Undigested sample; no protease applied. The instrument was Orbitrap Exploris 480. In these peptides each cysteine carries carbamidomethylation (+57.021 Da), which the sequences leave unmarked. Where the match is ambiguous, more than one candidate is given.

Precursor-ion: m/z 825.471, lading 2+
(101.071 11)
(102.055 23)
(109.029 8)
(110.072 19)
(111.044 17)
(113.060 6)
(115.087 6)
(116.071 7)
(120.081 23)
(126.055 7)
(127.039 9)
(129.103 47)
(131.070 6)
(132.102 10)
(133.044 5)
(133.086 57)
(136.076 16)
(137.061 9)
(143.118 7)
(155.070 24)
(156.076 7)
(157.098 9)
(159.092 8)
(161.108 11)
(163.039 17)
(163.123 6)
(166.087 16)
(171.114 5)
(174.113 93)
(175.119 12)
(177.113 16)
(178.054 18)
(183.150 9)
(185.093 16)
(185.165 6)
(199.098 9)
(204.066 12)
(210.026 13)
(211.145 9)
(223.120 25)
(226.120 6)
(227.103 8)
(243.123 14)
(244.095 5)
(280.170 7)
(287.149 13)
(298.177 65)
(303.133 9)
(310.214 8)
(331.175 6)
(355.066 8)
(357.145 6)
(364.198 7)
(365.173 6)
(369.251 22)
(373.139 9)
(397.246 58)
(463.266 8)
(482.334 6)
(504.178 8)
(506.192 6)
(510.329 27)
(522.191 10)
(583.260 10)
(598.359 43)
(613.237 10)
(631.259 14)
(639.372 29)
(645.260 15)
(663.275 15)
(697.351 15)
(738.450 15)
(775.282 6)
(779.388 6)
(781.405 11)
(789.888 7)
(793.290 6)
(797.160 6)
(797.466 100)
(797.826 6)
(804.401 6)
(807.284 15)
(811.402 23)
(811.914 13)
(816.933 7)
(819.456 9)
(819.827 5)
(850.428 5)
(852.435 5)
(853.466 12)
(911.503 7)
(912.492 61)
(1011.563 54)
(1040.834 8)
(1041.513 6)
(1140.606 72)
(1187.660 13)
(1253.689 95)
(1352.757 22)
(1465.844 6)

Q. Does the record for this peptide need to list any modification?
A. Modifications to report: none.

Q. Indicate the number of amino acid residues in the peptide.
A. Length: 15 residues.

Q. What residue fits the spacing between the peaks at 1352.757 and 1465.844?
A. Delta = 113.087; match: leucine or isoleucine (L/I) (residue mass 113.084).

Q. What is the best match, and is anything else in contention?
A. SPLVLEVDPNIQAVR - 99%

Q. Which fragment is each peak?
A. 175.119 is y(1), 797.466 is y(7), 912.492 is y(8), 1011.563 is y(9), 1140.606 is y(10), 1253.689 is y(11), 1352.757 is y(12), 1465.844 is y(13), 185.093 is b(2), 298.177 is b(3), 397.246 is b(4), 510.329 is b(5), 639.372 is b(6), 853.466 is b(8), 280.170 is b(3)-H2O, 157.098 is a(2), 369.251 is a(4), 482.334 is a(5), 310.214 is int(PLV), 101.071 is imm. Q, 102.055 is imm. E

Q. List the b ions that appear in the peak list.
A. b2, b3, b4, b5, b6 and b8.

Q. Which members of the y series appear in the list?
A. y1, y7, y8, y9, y10, y11, y12 and y13.